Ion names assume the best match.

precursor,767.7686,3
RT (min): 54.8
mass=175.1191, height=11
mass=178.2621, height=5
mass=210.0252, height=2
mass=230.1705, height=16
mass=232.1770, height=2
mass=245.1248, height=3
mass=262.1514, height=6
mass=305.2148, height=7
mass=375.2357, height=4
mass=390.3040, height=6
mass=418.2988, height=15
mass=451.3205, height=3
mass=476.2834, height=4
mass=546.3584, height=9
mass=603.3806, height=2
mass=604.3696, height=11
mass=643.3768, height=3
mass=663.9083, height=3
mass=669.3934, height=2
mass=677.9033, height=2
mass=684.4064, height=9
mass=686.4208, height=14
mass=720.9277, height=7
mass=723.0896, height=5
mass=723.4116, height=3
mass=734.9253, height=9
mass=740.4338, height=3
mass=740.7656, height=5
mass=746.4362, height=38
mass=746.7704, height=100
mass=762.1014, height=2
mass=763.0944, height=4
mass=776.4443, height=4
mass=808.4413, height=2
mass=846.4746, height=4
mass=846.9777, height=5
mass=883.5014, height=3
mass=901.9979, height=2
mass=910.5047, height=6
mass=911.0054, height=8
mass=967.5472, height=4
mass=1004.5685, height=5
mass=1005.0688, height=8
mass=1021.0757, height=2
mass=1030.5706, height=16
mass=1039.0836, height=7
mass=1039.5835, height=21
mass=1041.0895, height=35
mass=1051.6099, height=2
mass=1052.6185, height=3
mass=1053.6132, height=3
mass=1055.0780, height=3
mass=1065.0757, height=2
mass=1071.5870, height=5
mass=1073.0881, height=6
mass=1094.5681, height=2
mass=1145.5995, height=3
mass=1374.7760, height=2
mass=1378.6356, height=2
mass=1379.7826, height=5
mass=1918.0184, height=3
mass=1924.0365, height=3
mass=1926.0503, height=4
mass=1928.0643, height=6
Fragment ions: 175.1191 -> y1, 262.1514 -> y2, 375.2357 -> y3, 476.2834 -> y4, 686.4208 -> y6, 1094.5681 -> y9, 418.2988 -> b1, 546.3584 -> b2, 603.3806 -> b3, 604.3696 -> b6++, 677.9033 -> b7++, 734.9253 -> b8++, 808.4413 -> b9++, 245.1248 -> y2-NH3, 669.3934 -> y6-NH3, 883.5014 -> y8-CH4SO, 1030.5706 -> y9-CH4SO, 1145.5995 -> y10-CH4SO, 643.3768 -> b4-NH3, 390.3040 -> a1, 746.4362 -> p-CH4SO+++, 305.2148 -> tag ion, 746.7704 -> p-CH4SO+++ 13C
Peptide call: (+304.21)-LQGGK(+304.21)DFNM(+15.99)PLTISR (confidence 0.99)
Formula: C89[13C]14H171N23[15N]4O29S; Precursor mass error: +1.4 ppm; Backbone bonds with an ion: 11 of 14; Observed mass: 2300.284 Da; Order taken from the database: G4-D6, P10-L11

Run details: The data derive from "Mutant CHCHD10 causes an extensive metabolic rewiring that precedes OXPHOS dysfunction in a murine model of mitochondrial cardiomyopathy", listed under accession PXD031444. Taxon: Mus musculus. Proteins were digested with trypsin. How were the spectra acquired? On Orbitrap Fusion Lumos, using HCD.